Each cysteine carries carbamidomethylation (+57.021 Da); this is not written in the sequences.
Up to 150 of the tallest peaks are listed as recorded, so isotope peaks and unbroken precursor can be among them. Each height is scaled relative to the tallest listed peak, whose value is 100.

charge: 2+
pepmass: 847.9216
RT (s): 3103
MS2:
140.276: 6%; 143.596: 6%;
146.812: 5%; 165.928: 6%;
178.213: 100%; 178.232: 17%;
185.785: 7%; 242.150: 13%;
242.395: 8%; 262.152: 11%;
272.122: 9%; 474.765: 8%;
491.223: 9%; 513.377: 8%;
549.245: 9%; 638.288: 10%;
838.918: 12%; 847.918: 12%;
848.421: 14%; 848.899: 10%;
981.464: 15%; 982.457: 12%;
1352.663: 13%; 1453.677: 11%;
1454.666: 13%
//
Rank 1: LQTEK[GG]ETLFNDSR
Conf.: almost certain, 99%
Modifications: a diglycine remnant of ubiquitin on K5
Precursor mass error: +0.9 ppm
Protein: GRIP1-associated protein 1 (GRIPAP1, Q4V328)
Protein positions: 245-257
Protein's organism: Homo sapiens
Order not shown by the fragments: L1-Q2, E4-K5, E6-L8, N10-D11, S12-R13
Peaks accounted for: 262.152 y2+, 491.223 y4+, 638.288 y5+, 981.464 y8+, 1352.663 y10+, 1453.677 y11+, 242.150 b2+, 838.918 prec-H2O++, 847.918 prec++, 848.421 prec++ isotope

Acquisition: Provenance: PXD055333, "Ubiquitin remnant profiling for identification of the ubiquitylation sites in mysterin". The analysed material came from Homo sapiens. Conditions of this sample: strain: HEK293T; material: cells; genotype: mysterin RING finger mutant (H4014N) overexpression; extract: K-ε-GG ubiquitin remnant peptide enrichment. Enzymatic digestion was performed using trypsin. The spectra come from Orbitrap Fusion Lumos, and fragmentation was by HCD.